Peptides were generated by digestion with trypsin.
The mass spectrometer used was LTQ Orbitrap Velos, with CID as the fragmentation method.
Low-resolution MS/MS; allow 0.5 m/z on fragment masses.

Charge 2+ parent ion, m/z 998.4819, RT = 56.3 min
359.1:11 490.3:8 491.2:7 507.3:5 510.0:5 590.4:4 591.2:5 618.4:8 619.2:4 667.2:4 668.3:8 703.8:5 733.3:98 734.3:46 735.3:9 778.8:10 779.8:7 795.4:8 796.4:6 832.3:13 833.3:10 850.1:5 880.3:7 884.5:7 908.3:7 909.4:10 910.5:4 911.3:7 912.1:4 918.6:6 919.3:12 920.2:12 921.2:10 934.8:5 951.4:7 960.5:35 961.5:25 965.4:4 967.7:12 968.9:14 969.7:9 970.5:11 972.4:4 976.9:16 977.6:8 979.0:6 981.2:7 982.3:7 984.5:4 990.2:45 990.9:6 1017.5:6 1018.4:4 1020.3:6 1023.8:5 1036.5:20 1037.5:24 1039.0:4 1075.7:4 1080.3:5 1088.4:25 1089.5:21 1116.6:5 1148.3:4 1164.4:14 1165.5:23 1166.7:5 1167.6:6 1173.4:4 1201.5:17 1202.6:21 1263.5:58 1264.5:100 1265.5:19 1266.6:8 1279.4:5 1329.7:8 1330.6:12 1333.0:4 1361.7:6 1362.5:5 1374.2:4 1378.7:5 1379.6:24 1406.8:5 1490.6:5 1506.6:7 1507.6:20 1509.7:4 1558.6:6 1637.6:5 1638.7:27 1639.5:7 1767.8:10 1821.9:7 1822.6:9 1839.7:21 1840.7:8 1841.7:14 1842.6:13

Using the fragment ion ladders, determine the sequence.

Given a precursor m/z of 998.4819 and a charge of 2+, the neutral mass equals 1994.949 Da.

y ions read from the C-terminal end; the starting point is water plus a proton (19.018):
y ion 667.2: +648.2 = a gap of unknown composition
y ion 795.4: +128.2 = Q
y ion 908.3: +112.9 = L/I
y ion 1036.5: +128.2 = tentatively Q, or A + G, order unknown
y ion 1164.4: +127.9 = Q
y ion 1263.5: +99.1 = V
y ion 1378.7: +115.2 = D
y ion 1506.6: +127.9 = Q
y ion 1637.6: +131.0 = M
From the last y ion up to MH+: 358.4 = E with the terminal +229.16

From the N-terminus, the b series, with one proton (1.007) as its origin:
b1 359.1: +358.1 = E with the terminal +229.16
b ion 733.3: +374.2 = a gap of unknown composition
b ion 832.3: +99.0 = V
b ion 960.5: +128.2 = Q
b ion 1017.5: +57.0 = G
b ion 1088.4: +70.9 = A
b ion 1201.5: +113.1 = L/I
b ion 1329.7: +128.2 = Q
b ion 1821.9: +492.2 = a gap of unknown composition
Taking water and the last b ion from MH+ leaves 156.0 = R

Result: (+229.16)-EMQDVQGALQ(492.2 Da)R, incomplete where a mass is shown. L is written for L/I.

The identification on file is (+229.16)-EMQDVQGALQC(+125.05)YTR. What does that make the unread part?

- C(+125.05)YT: calculated 492.168, observed 492.2
Whole peptide: calculated 1994.939 Da, measured 1994.949.

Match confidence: near certain, 99%
Assignments:
667.2	y4
795.4	y5
908.3	y6
1036.5	y8
1164.4	y9
1263.5	y10
1378.7	y11
1506.6	y12
1637.6	y13
359.1	b1
733.3	b4
832.3	b5
960.5	b6
1017.5	b7
1088.4	b8
1201.5	b9
1329.7	b10
1821.9	b13
490.3	b2 or y7^2
734.3	b4 isotope
961.5	b6 isotope
1089.5	b8 isotope